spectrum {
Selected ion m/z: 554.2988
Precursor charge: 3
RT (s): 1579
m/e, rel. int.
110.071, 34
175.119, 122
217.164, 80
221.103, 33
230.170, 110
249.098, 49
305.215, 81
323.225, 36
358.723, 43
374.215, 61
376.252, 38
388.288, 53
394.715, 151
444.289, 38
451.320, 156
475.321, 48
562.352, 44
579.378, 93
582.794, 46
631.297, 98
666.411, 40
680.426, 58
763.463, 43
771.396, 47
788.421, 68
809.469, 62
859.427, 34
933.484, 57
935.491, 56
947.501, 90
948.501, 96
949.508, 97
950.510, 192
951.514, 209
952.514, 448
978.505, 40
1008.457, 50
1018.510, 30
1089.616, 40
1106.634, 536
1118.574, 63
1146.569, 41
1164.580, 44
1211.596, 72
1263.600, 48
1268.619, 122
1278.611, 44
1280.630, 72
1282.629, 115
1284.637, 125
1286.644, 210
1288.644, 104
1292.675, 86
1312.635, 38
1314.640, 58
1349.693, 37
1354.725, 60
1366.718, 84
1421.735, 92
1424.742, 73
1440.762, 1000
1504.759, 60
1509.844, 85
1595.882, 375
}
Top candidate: (+304.21)-RM(+15.99)EDETQK(+304.21) (confidence 90%)
PTMs: a TMTpro tag on the N-terminus, oxidation on M2 and a TMTpro tag on K8
Monoisotopic mass: 1659.8747 Da
Precursor mass error: -0.1 ppm
Share of listed intensity explained: 9%
Cleavages seen: 4 of 7
From protein: Phosphatidylinositol transfer protein beta isoform (Pitpnb, P53811)
Location: 245-252
Protein's organism: Mus musculus
Measured neutral mass: 1659.875 Da
Assigned peaks: 305.215 -> intact tag, 451.320 -> y1, 562.352 -> y2-17, 579.378 -> y2, 680.426 -> y3, 788.421 -> b4-64, 809.469 -> y4, 1018.510 -> b6-64, 1146.569 -> b7-64

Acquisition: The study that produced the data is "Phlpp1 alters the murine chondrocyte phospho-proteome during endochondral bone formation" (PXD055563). Sampled organism(s): Mus musculus. Sample details: material: chondrocytes; extract: total protein (unenriched); fraction: 06. The peptides result from digestion with trypsin. Measurements were performed with Orbitrap Fusion Lumos as the instrument.